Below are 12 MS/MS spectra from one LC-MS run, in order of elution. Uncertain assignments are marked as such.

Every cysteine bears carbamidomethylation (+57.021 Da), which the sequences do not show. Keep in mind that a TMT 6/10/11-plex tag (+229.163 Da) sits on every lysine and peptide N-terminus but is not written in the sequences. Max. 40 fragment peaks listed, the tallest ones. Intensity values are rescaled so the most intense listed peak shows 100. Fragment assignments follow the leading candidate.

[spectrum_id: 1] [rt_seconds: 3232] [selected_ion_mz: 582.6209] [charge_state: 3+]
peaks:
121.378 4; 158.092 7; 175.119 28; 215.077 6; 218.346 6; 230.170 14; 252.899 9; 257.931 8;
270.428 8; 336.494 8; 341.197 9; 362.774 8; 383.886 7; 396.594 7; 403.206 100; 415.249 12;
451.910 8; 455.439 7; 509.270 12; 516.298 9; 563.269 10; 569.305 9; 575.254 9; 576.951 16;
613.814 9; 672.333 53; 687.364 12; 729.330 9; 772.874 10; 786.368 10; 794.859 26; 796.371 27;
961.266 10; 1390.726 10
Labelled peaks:
* 175.12 = y1
* 403.21 = y4
* 575.25 = y6
* 729.33 = y8
* 415.25 = b2
* 516.30 = b3
* 687.36 = b5
* 509.27 = b8++
* 672.33 = b12++
* 786.37 = b15++
* 158.09 = y1-NH3
* 576.95 = prec-NH3+++
* 230.17 = cleaved tag
Assignment: GQTGNSSRGPGDGGNR (prob. 90%)
PTMs: only the fixed ones
Matched intensity: 59%
Protein's organism: Homo sapiens

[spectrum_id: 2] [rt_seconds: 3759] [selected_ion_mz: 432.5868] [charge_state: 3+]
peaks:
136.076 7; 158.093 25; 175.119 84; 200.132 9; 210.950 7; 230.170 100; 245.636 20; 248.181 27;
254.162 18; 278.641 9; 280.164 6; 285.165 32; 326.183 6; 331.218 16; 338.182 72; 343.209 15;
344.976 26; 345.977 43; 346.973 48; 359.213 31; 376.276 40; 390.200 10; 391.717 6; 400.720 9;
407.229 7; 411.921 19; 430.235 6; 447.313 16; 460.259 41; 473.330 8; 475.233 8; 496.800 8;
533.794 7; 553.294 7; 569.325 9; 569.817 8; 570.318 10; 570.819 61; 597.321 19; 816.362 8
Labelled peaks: -
Assignment: unknown

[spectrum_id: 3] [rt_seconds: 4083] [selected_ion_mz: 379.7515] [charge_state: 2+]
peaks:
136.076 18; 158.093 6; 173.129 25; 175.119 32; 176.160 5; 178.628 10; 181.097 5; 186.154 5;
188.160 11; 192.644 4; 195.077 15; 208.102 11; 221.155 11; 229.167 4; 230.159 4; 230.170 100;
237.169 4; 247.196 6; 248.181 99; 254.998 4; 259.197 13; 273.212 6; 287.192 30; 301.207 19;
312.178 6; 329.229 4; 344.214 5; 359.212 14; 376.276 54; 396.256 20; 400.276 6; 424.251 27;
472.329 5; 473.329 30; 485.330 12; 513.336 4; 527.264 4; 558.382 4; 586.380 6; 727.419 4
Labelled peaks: -
Assignment: unidentified

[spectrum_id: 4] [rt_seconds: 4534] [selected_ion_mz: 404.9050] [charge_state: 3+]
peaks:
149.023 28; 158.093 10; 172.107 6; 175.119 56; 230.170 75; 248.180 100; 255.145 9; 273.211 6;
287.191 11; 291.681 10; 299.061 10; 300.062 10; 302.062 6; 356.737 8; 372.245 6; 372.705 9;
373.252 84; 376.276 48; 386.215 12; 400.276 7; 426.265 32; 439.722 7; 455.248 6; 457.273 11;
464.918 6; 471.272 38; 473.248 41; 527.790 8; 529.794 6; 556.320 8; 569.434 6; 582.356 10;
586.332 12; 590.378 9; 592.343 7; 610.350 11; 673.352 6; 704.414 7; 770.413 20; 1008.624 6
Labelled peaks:
* 175.12 = y1
* 386.22 = y4
* 473.25 = y5
* 586.33 = y6
* 770.41 = y8
* 287.19 = b1
* 471.27 = b8++
* 158.09 = y1-NH3
* 255.15 = y2-NH3
* 455.25 = y9-NH3++
* 426.27 = b2-NH3
* 610.35 = b4-NH3
* 230.17 = cleaved tag
Assignment: GRPSLSGGPR (prob. 99%)
PTMs: only the fixed ones
Matched intensity: 43%
Protein's organism: Homo sapiens

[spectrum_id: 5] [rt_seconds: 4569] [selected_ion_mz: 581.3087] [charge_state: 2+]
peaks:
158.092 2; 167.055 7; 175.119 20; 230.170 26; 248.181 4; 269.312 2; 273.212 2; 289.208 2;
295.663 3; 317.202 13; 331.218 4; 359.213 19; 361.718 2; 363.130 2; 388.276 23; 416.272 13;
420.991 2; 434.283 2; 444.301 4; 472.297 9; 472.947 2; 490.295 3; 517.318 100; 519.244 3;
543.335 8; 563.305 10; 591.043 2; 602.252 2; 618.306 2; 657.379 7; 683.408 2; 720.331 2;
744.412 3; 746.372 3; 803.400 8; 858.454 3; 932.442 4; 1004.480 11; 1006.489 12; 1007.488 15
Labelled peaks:
* 175.12 = y1
* 803.40 = y7
* 359.21 = b1
* 472.30 = b2
* 543.34 = b3
* 657.38 = b4
* 744.41 = b5
* 858.45 = b6
* 158.09 = y1-NH3
* 602.25 = y5-NH3
* 331.22 = a1
* 444.30 = a2
* 230.17 = cleaved tag
Assignment: EIANSNER (prob. 95%)
PTMs: only the fixed ones
Matched intensity: 32%
Protein's organism: Homo sapiens

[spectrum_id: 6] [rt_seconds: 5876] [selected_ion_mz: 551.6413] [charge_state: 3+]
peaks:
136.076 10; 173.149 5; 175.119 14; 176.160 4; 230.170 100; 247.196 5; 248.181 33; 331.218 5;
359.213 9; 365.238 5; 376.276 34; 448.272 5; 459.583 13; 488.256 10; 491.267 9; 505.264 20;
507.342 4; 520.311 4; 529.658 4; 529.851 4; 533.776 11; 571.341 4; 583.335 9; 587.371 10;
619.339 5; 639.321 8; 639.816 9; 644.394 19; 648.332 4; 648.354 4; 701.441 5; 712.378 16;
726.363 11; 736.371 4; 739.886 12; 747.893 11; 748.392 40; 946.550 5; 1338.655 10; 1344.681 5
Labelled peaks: -
Assignment: none found

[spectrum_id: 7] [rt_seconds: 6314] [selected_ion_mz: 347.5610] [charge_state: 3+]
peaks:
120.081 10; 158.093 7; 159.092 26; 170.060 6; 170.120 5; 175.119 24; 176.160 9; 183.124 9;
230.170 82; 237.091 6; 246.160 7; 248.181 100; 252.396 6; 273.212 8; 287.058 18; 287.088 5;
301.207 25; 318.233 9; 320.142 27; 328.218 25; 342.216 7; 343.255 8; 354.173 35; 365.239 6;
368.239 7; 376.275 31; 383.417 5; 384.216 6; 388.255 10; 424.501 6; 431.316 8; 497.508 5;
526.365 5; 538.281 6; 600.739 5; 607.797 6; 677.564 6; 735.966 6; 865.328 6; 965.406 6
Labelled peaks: -
Assignment: unassigned

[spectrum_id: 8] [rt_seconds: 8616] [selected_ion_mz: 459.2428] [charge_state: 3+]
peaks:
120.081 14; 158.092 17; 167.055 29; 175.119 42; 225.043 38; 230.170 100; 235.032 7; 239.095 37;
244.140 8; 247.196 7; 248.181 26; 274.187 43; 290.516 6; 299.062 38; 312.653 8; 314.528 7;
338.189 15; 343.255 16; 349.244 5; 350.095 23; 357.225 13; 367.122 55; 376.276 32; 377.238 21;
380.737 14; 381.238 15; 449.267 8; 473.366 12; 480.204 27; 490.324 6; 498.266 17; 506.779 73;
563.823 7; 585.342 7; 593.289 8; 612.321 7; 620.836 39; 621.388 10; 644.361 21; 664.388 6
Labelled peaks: -
Assignment: unidentified

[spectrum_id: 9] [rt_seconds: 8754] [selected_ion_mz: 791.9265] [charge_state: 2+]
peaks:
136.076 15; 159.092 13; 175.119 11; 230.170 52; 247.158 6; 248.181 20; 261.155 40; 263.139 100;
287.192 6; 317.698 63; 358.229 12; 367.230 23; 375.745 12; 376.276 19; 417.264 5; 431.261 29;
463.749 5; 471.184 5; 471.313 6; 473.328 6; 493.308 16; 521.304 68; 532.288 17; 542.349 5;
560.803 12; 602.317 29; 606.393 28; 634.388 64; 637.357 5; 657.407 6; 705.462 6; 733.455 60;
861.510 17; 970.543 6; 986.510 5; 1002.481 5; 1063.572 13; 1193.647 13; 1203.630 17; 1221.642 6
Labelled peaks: -
Assignment: no confident match

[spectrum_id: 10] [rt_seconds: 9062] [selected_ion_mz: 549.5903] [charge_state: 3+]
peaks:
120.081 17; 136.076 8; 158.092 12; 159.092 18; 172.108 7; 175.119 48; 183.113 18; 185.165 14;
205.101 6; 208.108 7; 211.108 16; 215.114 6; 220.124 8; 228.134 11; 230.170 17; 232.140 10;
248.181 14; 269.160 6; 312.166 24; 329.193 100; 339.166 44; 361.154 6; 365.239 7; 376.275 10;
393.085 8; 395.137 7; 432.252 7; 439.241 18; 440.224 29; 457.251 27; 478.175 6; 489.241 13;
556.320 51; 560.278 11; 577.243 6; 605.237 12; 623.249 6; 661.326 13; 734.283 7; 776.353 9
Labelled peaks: -
Assignment: not identified

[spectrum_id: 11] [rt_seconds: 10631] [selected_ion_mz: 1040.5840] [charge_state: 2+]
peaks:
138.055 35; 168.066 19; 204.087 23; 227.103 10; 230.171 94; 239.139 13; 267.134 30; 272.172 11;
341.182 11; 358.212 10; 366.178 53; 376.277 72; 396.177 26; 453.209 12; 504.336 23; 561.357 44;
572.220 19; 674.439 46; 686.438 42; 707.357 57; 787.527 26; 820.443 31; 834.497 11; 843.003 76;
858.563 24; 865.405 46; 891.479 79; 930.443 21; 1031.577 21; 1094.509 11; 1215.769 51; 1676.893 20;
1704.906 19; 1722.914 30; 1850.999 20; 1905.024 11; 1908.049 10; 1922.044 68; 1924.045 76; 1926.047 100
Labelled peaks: -
Assignment: not identified

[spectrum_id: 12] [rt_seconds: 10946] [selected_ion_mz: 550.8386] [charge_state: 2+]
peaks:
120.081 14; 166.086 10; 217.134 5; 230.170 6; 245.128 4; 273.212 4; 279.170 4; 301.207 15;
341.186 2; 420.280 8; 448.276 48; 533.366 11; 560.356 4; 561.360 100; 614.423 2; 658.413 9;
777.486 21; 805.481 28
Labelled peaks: -
Assignment: unidentified

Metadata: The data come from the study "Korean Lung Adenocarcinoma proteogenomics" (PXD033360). Taxonomy: Homo sapiens. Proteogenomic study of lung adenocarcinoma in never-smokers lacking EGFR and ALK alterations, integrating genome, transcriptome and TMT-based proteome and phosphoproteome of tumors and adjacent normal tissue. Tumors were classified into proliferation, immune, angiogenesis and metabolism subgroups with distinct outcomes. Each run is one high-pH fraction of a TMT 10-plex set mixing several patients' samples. Recorded for this sample: material: lung tissue; clinical group: never-smoker lung adenocarcinoma without EGFR or ALK alteration; extract: tryptic peptides, high-pH reversed-phase fraction, global proteome; fraction: 13. Proteins were cut into peptides with trypsin. Precursors were fragmented using HCD; instrument: Q Exactive.